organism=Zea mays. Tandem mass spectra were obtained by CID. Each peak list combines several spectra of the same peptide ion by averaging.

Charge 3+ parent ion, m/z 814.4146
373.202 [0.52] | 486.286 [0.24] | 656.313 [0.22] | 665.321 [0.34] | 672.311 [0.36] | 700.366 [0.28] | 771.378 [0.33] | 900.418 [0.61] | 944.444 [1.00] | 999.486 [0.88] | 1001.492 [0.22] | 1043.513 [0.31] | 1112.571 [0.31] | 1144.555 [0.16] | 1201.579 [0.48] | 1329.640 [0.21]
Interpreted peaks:
  373.202 y3
  486.286 y4
  656.313 y12-H2O^2+
  665.321 y12^2+
  672.311 b7
  771.378 b8
  900.418 b9
  944.444 y8
  999.486 b10
  1043.513 y9
  1112.571 b11
  1144.555 y10
  1201.579 y11
  1329.640 y12
Rank 1: AN[Deamidated]GVTDIVEVIQGTVEDVDLPEK (0.99)
Theoretical neutral mass: 2440.2221 Da; Matched intensity: 92%; Bond coverage: 11 of 22